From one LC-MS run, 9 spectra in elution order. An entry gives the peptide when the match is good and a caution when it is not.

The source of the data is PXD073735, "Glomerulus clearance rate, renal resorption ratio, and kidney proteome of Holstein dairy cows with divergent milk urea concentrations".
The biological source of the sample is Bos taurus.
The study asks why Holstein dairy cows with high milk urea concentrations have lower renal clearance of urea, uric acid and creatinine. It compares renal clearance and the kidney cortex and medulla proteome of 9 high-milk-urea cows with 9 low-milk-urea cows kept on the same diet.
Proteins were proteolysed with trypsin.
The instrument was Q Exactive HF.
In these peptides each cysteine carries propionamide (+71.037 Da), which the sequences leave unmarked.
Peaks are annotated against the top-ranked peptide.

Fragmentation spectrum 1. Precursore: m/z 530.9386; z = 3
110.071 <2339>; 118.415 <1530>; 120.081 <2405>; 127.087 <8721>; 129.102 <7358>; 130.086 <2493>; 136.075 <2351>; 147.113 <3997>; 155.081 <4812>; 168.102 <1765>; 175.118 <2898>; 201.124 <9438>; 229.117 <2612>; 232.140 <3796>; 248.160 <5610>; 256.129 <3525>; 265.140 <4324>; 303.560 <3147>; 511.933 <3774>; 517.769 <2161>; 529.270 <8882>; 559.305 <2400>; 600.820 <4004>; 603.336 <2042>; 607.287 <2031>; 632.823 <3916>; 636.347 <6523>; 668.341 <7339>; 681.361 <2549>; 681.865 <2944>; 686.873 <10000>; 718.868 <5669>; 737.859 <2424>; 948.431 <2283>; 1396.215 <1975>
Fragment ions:
y1	175.118
y2	232.140
y5	529.270
y5(2+)	265.140
y10(2+)	559.305
y11(2+)	632.823
y12(2+)	668.341
y13(2+)	718.868
y14(3+)	511.933
b2	155.081
b3	256.129
y12-CH4SO(2+)	636.347
y13-CH4SO(2+)	686.873
a2	127.087
imm F	120.081
Candidate sequences:
1. GPTAM[Oxidation]TR[Dimethyl]FGVPAEGR, 80%

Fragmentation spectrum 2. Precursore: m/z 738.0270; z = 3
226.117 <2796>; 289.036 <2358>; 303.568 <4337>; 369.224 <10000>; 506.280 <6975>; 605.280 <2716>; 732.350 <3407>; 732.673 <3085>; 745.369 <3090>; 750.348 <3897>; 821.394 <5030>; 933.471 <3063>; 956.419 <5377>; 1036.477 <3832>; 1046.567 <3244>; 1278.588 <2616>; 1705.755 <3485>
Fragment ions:
y3	369.224
y4	506.280
y6	750.348
y7	821.394
y9	1036.477
y11	1278.588
b8	933.471
b9	1046.567
y6-H2O	732.350
b2-H2O	226.117
Candidate sequences:
1. KDYQTSPLLESQAEDHPPR selected as M+1, 90%
PTMs: none | Elemental formula: C95H147N27O34 | Bonds covered: 7 of 18 | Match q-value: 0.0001 | Protein match: Scinderin (SCIN, Q28046)

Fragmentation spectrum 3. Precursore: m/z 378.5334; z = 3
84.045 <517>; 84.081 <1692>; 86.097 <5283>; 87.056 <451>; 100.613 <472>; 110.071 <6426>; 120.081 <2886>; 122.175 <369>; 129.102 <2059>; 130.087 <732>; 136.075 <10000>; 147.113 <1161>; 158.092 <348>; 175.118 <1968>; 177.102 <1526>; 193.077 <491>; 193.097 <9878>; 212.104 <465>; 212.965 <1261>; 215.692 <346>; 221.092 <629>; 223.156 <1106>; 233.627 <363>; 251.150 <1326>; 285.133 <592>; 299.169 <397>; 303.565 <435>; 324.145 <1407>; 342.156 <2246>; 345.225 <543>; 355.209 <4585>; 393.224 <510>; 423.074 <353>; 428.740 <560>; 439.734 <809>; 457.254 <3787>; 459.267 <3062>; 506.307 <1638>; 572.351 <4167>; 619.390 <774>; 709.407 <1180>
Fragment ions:
y1	175.118
y3	345.225
y4	459.267
y5	572.351
y6	709.407
y6(2+)	355.209
y7(2+)	428.740
y8(2+)	457.254
b2	221.092
y1-NH3	158.092
a2	193.097
int HL-CO	223.156
int HL	251.150
int FH	285.133
int LNA	299.169
int GFH	342.156
imm L/I	86.097
imm N	87.056
imm H	110.071
imm F	120.081
imm Y	136.075
Candidate sequences:
1. GYGFHLNAVR, 99%
PTMs: none | Elemental formula: C52H76N16O13 | Error: +0.5 ppm | Bonds covered: 7 of 9 | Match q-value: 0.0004 | Protein match: Na(+)/H(+) exchange regulatory cofactor NHE-RF3 (PDZK1, Q3T0X8) | Cleavage: one end was not made by the enzyme

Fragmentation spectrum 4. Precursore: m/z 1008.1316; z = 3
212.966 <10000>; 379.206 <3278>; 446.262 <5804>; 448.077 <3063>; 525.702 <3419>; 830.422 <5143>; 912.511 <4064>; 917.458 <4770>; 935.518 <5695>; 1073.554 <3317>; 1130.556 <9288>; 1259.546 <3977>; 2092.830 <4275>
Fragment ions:
y4	446.262
y8	830.422
y9	917.458
y11	1073.554
y12	1130.556
b12	1259.546
Candidate sequences:
1. ERTDLSQGDDAADTTSEVGGVSGTPEPTTK selected as M+1, 60%

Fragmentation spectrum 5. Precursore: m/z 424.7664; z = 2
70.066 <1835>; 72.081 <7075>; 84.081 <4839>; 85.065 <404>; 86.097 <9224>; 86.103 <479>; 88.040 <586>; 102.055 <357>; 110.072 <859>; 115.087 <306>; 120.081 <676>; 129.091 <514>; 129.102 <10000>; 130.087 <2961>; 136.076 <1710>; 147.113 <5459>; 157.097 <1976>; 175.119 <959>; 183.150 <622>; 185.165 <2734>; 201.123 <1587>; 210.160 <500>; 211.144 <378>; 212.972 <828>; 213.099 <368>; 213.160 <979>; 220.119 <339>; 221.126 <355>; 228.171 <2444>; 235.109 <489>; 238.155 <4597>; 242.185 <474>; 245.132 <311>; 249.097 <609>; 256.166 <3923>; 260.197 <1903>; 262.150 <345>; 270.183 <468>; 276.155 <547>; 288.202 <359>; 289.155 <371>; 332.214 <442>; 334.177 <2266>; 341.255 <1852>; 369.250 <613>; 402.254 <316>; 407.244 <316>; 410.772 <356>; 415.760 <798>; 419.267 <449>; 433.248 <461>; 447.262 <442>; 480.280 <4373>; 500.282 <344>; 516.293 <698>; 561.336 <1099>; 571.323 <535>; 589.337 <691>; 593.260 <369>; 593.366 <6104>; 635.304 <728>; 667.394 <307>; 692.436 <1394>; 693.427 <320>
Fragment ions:
y1	147.113
y2	260.197
y4	480.280
y5	593.366
y6	692.436
b1	157.097
b2	256.166
b3	369.250
b5	589.337
y1-NH3	130.087
y2-H2O	242.185
b2-H2O	238.155
b5-H2O	571.323
a1	129.102
a2	228.171
a3	341.255
parent-H2O(2+)	415.760
int VL-CO	185.165
int VL	213.160
int VLG	270.183
int LGY	334.177
int VLGY	433.248
int LGYI	447.262
imm V	72.081
imm K-NH3	84.081
imm L/I	86.097
imm Y	136.076
Candidate sequences:
1. [Formyl]-KVLGYIK, 75%
2. K[Formyl]VLGYIK, 10%
The doubt is over which residue is modified.
Protein match: Aldehyde dehydrogenase, mitochondrial (ALDH2, P20000)

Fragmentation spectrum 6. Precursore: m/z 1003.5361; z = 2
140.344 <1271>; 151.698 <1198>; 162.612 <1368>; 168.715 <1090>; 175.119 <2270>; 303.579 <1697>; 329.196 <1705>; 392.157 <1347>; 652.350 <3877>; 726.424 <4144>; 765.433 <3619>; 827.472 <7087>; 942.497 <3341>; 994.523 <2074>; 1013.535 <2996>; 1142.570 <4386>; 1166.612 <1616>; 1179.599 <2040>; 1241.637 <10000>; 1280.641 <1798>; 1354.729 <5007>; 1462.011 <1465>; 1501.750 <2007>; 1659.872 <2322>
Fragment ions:
y1	175.119
y7	726.424
y8	827.472
y9	942.497
y10	1013.535
y11	1142.570
y12	1241.637
y13	1354.729
y16	1659.872
b6	652.350
b7	765.433
b11	1179.599
b12	1280.641
b3-H2O	329.196
parent-H2O(2+)	994.523
Candidate sequences:
1. KAFTGFIVEADTPGVQIGR, 99%
PTMs: none | Elemental formula: C91H144N24O27 | Error: -2.8 ppm | Bonds covered: 9 of 18 | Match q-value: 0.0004 | Protein match: Medium-chain specific acyl-CoA dehydrogenase, mitochondrial (ACADM, Q3SZB4) | Cleavage: one end was not made by the enzyme

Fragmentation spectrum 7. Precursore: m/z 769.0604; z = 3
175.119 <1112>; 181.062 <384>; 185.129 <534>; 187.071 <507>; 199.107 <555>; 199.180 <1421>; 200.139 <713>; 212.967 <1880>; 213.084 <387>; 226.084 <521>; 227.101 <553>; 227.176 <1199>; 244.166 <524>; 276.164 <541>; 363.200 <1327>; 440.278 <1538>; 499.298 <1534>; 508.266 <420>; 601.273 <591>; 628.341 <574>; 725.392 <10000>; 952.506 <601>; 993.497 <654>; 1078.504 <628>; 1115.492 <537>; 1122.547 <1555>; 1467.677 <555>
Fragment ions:
y1	175.119
y4	499.298
y5	628.341
y6	725.392
y6(2+)	363.200
b2	227.176
b8	993.497
a2	199.180
int PE-CO	199.107
int PE	227.101
Candidate sequences:
1. IISQYQM[Oxidation]LTEENIPENPLR selected as M+1, 90%
PTMs: oxidation on M7 | Elemental formula: C100H162N26O34S | Bonds covered: 6 of 18 | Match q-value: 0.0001 | Protein match: Signal transducer and activator of transcription (STAT2, E1B8Z4)

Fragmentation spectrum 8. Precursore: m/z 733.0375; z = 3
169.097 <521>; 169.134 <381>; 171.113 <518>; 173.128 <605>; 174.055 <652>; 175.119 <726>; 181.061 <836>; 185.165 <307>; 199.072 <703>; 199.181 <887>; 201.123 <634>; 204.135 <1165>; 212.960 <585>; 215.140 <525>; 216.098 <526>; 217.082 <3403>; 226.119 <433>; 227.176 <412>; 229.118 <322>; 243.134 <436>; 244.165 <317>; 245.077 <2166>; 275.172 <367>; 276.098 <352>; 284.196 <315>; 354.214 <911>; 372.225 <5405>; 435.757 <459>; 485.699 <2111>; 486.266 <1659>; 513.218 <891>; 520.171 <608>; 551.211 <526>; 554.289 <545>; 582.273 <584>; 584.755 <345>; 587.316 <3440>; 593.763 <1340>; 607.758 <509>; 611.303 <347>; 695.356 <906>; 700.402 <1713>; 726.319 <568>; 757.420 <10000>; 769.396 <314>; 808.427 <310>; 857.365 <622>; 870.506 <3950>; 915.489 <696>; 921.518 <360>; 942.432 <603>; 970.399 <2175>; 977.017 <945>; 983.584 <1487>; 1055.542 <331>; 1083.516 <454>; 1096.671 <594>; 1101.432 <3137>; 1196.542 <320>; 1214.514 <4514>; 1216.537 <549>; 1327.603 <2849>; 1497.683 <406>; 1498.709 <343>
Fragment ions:
y2	204.135
y3	275.172
y4	372.225
y5	486.266
y6	587.316
y7	700.402
y8	757.420
y9	870.506
y9(2+)	435.757
y10	983.584
y11	1096.671
y18(2+)	977.017
b2	245.077
b4	520.171
b8	970.399
b8(2+)	485.699
b9	1101.432
b10	1214.514
b10(2+)	607.758
b11	1327.603
y4-H2O	354.214
a2	217.082
int PA	169.097
int LG	171.113
int LI-CO	199.181
int IT	215.140
int TN	216.098
int PAG	226.119
int LI	227.176
int GW[Dioxidation]	276.098
int ILG	284.196
Candidate sequences:
1. DEGW[Dioxidation]LAEHMLILGITNPAGK, 85%
PTMs: dioxidation on W4 | Elemental formula: C97H153N25O31S | Error: +1.0 ppm | Bonds covered: 13 of 19 | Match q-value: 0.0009 | Protein match: Phosphoenolpyruvate carboxykinase [GTP], mitochondrial (PCK2, F1MDS3)

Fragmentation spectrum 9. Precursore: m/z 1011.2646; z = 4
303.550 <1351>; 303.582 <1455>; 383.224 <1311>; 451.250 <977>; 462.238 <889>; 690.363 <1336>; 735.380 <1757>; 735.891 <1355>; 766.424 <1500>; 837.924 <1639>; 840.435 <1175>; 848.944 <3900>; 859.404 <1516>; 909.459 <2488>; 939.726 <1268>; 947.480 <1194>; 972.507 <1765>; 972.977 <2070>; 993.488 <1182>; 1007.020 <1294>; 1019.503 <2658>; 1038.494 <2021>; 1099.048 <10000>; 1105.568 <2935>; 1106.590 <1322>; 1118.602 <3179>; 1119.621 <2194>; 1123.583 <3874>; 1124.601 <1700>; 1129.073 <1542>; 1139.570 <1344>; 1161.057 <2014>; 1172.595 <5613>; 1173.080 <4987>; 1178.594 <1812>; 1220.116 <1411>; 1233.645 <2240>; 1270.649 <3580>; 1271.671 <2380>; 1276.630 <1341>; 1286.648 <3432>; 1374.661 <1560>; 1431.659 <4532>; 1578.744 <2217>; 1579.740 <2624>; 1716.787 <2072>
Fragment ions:
y9	1019.503
y12	1374.661
y13	1431.659
y14	1578.744
y20(2+)	1099.048
y21(2+)	1172.595
b8	909.459
b10	1123.583
b11	1270.649
b13(2+)	735.380
b15(2+)	848.944
y22-H2O(2+)	1220.116
b10-H2O	1105.568
b15-NH3(2+)	840.435
int PTAL	383.224
y14+i	1579.740
Candidate sequences:
1. TILDDHTLTLFQANLFPTALVHFGPEEPTGSYLEPR selected as M+2, 85%
2. TILDDHTLTLFQAN[Deamidated]LFPTALVHFGPEEPTGSYLEPR selected as M+1, 5%
Either deamidation, or the instrument picked a heavier isotope.
PTMs: none | Elemental formula: C186H279N45O56 | Bonds covered: 10 of 35 | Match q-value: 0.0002 | Protein match: Tether containing UBX domain for GLUT4 (ASPSCR1, A5PK76)